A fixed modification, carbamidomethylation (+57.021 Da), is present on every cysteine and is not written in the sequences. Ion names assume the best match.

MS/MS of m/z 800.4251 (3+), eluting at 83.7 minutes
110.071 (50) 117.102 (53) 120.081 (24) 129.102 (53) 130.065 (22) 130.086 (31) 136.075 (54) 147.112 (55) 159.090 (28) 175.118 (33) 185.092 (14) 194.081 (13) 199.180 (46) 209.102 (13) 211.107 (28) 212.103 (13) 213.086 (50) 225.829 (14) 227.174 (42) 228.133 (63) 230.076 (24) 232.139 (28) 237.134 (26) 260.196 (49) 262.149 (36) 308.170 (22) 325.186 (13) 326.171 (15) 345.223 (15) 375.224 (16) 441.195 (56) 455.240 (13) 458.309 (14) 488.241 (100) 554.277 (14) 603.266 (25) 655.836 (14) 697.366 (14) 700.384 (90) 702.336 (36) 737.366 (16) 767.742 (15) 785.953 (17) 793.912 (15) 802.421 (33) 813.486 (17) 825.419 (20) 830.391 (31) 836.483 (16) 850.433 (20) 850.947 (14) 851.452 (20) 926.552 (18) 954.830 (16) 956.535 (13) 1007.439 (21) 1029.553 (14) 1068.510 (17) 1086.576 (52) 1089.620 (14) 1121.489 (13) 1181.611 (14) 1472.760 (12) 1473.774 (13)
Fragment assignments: 147.11 -> y1 +K, 260.20 -> y2 +L, 375.22 -> y3 +D, 700.38 -> y6 +PDI, 926.55 -> y8 +LI, 1089.62 -> y9 +Y, 1029.55 -> y17++, 1086.58 -> y18++ +N, 228.13 -> b2 +VQ, 830.39 -> b7, 655.84 -> b11++, 737.37 -> b12++ +Y, 793.91 -> b13++ +L, 129.10 -> y1-H2O, 130.09 -> y1-NH3, 211.11 -> b2-NH3, 325.19 -> int. PNI, 326.17 -> int. IPD, 441.20 -> int. PDID, 554.28 -> int. PDIDL, 136.08 -> Y immonium
Top hit: VQNNCLTRPNIYLIPDIDLK (confident, 99%)
Chemical formula: C106H175N29O32S
Calculated mass: 2398.2679 Da
Precursor mass error: -6.0 ppm
Matched intensity: 40%
Cleavages seen: 10 of 19
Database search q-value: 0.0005
From protein: SWI/SNF complex subunit SMARCC1 (SMARCC1, Q92922)
Location: 160-179
Taxon: Homo sapiens
Cleavage: one end was not made by the enzyme

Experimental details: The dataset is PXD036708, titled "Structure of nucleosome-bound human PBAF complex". This sample is of Homo sapiens origin. PBAF (expressed in Expi293F cells) mixed 1:1 with acetylated nucleosome plus ADP-BeF3, cross-linked with DSS, acetone precipitated, reduced, alkylated, trypsin digested, C18 desalted; EASY-nLC, Q Exactive DDA, pLink2 analysis. The sample: strain: Expi293F; material: purified recombinant PBAF complex bound to acetylated nucleosome; treatment: DSS cross-linking with ADP-BeF3. Digestion protease: trypsin. Spectra were acquired by HCD fragmentation; the instrument was Q Exactive.